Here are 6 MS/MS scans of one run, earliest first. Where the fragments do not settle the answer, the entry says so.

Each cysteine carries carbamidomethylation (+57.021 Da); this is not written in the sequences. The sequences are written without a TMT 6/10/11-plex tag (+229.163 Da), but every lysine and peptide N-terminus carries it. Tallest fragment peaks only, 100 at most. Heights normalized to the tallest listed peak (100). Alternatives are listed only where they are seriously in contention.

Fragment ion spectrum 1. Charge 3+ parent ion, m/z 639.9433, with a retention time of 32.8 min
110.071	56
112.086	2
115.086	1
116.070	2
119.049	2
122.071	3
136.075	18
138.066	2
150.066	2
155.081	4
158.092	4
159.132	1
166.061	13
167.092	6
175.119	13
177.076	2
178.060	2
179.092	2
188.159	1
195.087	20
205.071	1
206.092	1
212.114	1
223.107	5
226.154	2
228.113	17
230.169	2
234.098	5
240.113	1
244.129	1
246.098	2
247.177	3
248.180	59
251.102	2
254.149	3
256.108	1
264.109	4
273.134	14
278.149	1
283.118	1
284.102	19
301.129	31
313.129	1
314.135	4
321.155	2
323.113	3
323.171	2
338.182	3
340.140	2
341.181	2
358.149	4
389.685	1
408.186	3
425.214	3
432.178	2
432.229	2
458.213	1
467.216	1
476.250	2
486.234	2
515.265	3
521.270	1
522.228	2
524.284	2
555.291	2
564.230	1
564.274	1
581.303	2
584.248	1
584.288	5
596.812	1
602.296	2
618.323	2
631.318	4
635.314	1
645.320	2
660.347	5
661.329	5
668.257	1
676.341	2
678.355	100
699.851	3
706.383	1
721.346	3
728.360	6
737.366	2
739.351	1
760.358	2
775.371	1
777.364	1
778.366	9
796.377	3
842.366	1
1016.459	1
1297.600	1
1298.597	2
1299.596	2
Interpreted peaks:
y1 +R 175.119
y2 +Y 338.182
y3 +S 425.214
y4 +V 524.284
y5 +G 581.303
y6 +P 678.355
y1-NH3 158.092
y2-NH3 321.155
y3-NH3 408.186
y5-NH3 564.274
y6-H2O 660.347
y6-NH3 661.329
y7-H2O 775.371
internal GVS 244.129
internal PGV 254.149
internal PGVS 341.181
Imm-H 110.071
Imm-R-NH3 112.086
Imm-Y 136.075
tag ion 230.169
Best hit: YHGHSM(ox)S(ph)DPGVSYR [possible, 55%] / YHGHS(ph)M(ox)SDPGVSYR [unlikely, 20%] / Y(ph)HGHSM(ox)SDPGVSYR [unlikely, 10%]

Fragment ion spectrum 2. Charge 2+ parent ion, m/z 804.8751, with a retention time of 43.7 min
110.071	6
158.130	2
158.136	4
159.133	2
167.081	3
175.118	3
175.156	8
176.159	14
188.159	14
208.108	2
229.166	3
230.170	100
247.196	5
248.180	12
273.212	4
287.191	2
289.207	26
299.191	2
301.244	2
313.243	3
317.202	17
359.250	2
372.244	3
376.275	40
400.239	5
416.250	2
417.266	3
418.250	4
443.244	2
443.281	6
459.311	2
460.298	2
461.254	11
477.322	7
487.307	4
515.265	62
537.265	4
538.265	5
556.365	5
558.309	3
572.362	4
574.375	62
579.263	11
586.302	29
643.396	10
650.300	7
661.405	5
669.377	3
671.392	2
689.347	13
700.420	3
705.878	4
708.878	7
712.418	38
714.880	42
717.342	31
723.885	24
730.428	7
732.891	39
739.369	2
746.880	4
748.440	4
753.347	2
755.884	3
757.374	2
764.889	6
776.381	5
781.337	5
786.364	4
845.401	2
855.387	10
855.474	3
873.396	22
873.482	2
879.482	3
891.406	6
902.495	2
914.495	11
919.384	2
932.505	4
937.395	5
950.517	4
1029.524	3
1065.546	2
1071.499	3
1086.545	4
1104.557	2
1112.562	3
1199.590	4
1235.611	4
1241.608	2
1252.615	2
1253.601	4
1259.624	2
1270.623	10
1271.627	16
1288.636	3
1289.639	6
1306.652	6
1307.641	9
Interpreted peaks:
y1 +K 376.275
y2 +T 477.322
y3 +P 574.375
y4 +S 661.405
b1 +S 317.202
b3 +M(ox)D 579.263
b4 +A 650.300
b5 +M 781.337
y1-NH3 359.250
y2-H2O 459.311
y2-NH3 460.298
y3-H2O 556.365
y4-H2O 643.396
y5-H3PO4 730.428
y7-H3PO4 932.505
b2-CH4SO 400.239
b3-CH4SO 515.265
b4-CH4SO 586.302
b5-CH4SO 717.342
b7-H3PO4 937.395
a1 289.207
a5 753.347
prec-H3PO4++ 755.884
tag ion 230.170
Best hit: SM(ox)DAMS(ph)SPTK [likely, 75%] / SM(ox)DAMSS(ph)PTK [unlikely, 20%]

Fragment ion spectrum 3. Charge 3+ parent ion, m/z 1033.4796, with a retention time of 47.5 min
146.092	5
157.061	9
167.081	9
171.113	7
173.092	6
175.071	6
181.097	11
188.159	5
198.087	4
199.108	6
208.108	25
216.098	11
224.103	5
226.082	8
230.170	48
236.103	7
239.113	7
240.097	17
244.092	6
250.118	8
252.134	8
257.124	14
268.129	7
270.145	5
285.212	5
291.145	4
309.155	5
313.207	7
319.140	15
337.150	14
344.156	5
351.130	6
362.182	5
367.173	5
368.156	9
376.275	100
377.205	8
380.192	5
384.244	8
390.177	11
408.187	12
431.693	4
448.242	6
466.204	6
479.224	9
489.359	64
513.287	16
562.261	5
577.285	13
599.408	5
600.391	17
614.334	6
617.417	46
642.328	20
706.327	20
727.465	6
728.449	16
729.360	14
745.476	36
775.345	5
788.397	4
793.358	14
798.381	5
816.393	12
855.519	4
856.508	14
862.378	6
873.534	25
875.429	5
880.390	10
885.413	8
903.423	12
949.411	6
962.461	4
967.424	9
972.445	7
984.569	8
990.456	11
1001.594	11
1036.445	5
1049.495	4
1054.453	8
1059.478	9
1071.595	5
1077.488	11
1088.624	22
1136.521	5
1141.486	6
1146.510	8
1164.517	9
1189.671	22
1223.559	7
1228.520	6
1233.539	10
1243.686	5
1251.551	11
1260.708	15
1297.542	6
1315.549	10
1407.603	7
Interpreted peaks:
y1 +K 376.275
y2 +L 489.359
y3 +Q 617.417
y4 +Q 745.476
y5 +Q 873.534
y6 +Q 1001.594
y7 +S 1088.624
y8 +T 1189.671
y9 +A 1260.708
b1 +M(ox) 377.205
b2 +A 448.242
b3 +E 577.285
b4 +E 706.327
b5 +S 793.358
b6 +S 880.390
b7 +S 967.424
b8 +S 1054.453
b9 +S 1141.486
b10 +S 1228.520
b11 +S 1315.549
y3-H2O 599.408
y3-NH3 600.391
y4-H2O 727.465
y4-NH3 728.449
y5-NH3 856.508
y6-NH3 984.569
y7-NH3 1071.595
y9-NH3 1243.686
b2-CH4SO 384.244
b3-CH4SO 513.287
b4-CH4SO 642.328
b5-CH4SO 729.360
b5-H2O 775.345
b6-CH4SO 816.393
b6-H2O 862.378
b7-CH4SO 903.423
b7-H2O 949.411
b8-CH4SO 990.456
b8-H2O 1036.445
b9-CH4SO 1077.488
b10-CH4SO 1164.517
b11-CH4SO 1251.551
b11-H2O 1297.542
internal SS-H2O 157.061
internal PT-CO 171.113
internal TA 173.092
internal SS 175.071
internal PT-H2O 181.097
internal SQ-H2O 198.087
internal PT 199.108
internal SQ 216.098
internal PTA-H2O 252.134
internal QQ 257.124
internal PTA 270.145
internal SQQ 344.156
tag ion 230.170
Best hit: M(ox)AEESSSSSSSSS(ph)PTAATSQQQQLK [likely, 75%] / M(ox)AEESSSSSSSS(ph)SPTAATSQQQQLK [unlikely, 10%] / M(ox)AEESSSSSSSSSPT(ph)AATSQQQQLK [unlikely, 5%]

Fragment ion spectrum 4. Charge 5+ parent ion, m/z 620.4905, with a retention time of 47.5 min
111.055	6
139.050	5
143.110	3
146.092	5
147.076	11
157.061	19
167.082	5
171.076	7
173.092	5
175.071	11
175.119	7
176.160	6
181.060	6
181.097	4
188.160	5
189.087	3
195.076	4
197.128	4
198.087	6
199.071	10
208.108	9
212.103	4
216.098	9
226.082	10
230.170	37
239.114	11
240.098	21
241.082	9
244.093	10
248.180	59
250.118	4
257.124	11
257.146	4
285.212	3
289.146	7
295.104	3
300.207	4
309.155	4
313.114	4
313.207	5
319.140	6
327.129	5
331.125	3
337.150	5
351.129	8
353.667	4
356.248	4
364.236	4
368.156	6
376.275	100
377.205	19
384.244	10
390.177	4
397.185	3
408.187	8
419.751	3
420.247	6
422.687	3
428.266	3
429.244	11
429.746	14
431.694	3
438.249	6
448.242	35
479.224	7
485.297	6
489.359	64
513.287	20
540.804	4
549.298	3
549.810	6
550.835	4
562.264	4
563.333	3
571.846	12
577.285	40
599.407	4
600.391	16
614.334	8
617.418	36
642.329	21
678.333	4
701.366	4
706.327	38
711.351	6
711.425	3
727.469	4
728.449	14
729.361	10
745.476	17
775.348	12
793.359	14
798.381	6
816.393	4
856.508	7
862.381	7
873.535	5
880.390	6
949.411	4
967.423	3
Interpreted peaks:
y1 +K 376.275
y2 +L 489.359
y3 +Q 617.418
y4 +Q 745.476
y5 +Q 873.535
b1 +M(ox) 377.205
b2 +A 448.242
b3 +E 577.285
b4 +E 706.327
b5 +S 793.359
b6 +S 880.390
b7 +S 967.423
y3-H2O 599.407
y3-NH3 600.391
y4-H2O 727.469
y4-NH3 728.449
y5-NH3 856.508
b2-CH4SO 384.244
b3-CH4SO 513.287
b4-CH4SO 642.329
b5-CH4SO 729.361
b5-H2O 775.348
b6-CH4SO 816.393
b6-H2O 862.381
b7-H2O 949.411
a2 420.247
a4 678.333
internal SS-CO 147.076
internal SS-H2O 157.061
internal TS-H2O 171.076
internal TA 173.092
internal SS 175.071
internal TS 189.087
internal SQ-H2O 198.087
internal SQ 216.098
internal QQ 257.124
tag ion 230.170
Best hit: M(ox)AEESSSSSSSSS(ph)PTAATSQQQQLK [unlikely, 25%] / M(ox)AEESSSS(ph)SSSSSPTAATSQQQQLK [unlikely, 15%] / M(ox)AEESSSSS(ph)SSSSPTAATSQQQQLK [unlikely, 10%] / M(ox)AEESSSSSSSSSPTAAT(ph)SQQQQLK [unlikely, 10%]

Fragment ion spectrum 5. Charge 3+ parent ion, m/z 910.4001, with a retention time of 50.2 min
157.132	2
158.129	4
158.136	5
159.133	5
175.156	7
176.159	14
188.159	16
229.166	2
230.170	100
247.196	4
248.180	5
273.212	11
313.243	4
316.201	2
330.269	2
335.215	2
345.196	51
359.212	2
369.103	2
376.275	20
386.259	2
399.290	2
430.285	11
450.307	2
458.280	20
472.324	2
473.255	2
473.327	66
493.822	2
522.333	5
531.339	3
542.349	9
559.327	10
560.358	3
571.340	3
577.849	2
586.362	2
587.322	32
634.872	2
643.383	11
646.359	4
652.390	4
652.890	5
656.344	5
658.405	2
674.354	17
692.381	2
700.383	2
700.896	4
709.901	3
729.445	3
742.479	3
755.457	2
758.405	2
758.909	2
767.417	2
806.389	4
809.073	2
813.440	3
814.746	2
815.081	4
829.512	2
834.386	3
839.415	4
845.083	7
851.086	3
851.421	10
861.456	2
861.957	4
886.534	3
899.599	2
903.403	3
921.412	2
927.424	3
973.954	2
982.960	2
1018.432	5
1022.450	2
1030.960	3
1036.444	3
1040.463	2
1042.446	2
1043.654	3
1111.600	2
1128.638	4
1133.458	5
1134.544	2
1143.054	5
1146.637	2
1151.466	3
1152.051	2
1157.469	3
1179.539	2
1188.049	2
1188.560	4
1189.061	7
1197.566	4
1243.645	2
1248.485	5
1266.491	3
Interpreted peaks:
y1 +K 376.275
y2 +P 473.327
b1 +D 345.196
b2 +L 458.280
b3 +E 587.322
b4 +S 674.354
b5 +C 834.386
y3-H3PO4 542.349
y4-H3PO4 899.599
y4-H3PO4++ 450.307
y5-H3PO4++ 493.822
y6-H3PO4 1043.654
y6-H3PO4++ 522.333
y7-H3PO4++ 586.362
y8-H3PO4++ 643.383
y9-H3PO4++ 700.896
y10-H3PO4++ 758.405
b4-H2O 656.344
b6-H3PO4 903.403
b7-H3PO4 1018.432
b8-H3PO4 1133.458
b9-H3PO4 1248.485
b14-H2O++ 1036.444
a2 430.285
a3 559.327
a4 646.359
a5 806.389
tag ion 230.170
y10-H3PO4++ isotope 758.909
Best hit: DLESCS(ph)DDDNQGSKS(ph)PK [probable, 90%] / DLESCS(ph)DDDNQGS(ph)KSPK [unlikely, 10%]
Mods: phosphorylation on S6 and phosphorylation on S15 | Mass error: -4.5 ppm | Bond coverage: 7 of 16

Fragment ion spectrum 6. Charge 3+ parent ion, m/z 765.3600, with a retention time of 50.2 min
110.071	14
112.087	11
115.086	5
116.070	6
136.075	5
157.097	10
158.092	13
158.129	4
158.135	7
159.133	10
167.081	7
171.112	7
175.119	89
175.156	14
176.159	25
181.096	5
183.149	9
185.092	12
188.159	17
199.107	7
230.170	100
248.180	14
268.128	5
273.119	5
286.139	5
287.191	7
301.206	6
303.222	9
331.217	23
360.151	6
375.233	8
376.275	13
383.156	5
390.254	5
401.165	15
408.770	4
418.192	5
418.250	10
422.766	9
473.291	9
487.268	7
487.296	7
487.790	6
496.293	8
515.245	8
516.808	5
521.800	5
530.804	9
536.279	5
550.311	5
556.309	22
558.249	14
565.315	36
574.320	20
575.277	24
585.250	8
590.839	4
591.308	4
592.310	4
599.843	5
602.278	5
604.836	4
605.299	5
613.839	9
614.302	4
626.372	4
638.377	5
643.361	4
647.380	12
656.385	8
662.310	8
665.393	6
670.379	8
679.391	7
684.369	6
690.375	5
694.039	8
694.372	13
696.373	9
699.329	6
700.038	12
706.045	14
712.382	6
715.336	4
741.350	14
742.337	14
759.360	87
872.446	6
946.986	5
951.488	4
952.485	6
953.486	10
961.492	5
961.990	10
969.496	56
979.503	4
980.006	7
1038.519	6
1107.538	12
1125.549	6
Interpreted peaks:
y1 +R 175.119
y5 575.277
y6 +S 662.310
y7 +P 759.360
y8 +I 872.446
y9 +P 969.496
b1 +T 331.217
b2 +S 418.250
b3 +S(ph) 585.250
b5++ +KE 536.279
y1-NH3 158.092
y2-NH3 273.119
y3-NH3 360.151
y5-NH3 558.249
y7-H2O 741.350
y7-NH3 742.337
y9-H2O 951.488
y10-H3PO4 1038.519
y11-H3PO4 1125.549
b3-H3PO4 487.268
b4-H3PO4++ 422.766
b6-H3PO4++ 530.804
b7-H3PO4++ 614.302
a1 303.222
a2 390.254
internal SPT-H2O 268.128
internal SPT 286.139
internal PTSD 401.165
Imm-R-NH3 112.087
tag ion 230.170
Best hit: TSS(ph)KESS(ph)PIPSPTSDR [probable, 90%] / TS(ph)SKESS(ph)PIPSPTSDR [unlikely, 5%]
Mods: phosphorylation on S3 and phosphorylation on S7 | Mass error: -2.8 ppm | Bond coverage: 10 of 15

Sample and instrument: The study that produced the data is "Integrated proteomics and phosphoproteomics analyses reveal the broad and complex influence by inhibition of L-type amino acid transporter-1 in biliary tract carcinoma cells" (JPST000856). The material is from Homo sapiens. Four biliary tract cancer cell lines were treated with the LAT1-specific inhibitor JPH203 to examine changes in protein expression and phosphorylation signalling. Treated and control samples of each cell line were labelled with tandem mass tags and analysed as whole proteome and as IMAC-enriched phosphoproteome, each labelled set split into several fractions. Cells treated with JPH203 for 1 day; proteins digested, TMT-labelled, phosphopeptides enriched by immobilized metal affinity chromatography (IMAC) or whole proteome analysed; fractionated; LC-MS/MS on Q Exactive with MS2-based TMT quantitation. Conditions of this sample: strain: KKU-100; material: biliary tract cancer cells; extract: IMAC phosphopeptide enrichment. The digestion used trypsin. The data come from Q Exactive.